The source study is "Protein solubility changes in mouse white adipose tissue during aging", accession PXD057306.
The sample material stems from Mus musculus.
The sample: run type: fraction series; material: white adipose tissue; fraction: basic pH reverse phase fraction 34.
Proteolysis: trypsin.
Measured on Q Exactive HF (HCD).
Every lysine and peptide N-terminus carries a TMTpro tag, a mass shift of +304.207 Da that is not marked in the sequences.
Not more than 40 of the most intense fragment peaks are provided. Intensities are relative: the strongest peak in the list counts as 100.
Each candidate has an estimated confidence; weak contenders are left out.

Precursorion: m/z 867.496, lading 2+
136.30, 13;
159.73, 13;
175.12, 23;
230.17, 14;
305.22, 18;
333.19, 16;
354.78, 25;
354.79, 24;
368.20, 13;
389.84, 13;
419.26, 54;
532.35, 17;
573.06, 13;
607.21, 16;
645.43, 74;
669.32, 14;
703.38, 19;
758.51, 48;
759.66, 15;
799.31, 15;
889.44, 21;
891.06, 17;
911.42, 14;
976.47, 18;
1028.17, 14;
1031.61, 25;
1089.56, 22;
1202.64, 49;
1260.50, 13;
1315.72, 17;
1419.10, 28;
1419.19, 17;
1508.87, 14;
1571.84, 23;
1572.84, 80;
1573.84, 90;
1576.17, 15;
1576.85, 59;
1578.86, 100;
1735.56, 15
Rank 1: NLLLSGEQLEASR
Match probability: 0.99
Modifications: only the fixed ones; Chemical formula: C68[13C]7H129N19[15N]2O25; Calculated monoisotopic mass: 1732.9644 Da; Bonds covered: 8 of 12; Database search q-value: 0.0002; Protein: Sideroflexin-3 (Sfxn3, Q91V61); Residues: 35-47; Observed mass: 1732.977 Da; Residues whose order the peaks leave open: G6-E7, Q8-E10, A11-S12
Interpreted peaks:
175.12: y1
305.22: intact tag
333.19: y3
419.26: b1
532.35: b2
645.43: b3
703.38: y6
758.51: b4
889.44: y8
976.47: y9
1031.61: b7
1089.56: y10
1202.64: y11
1315.72: y12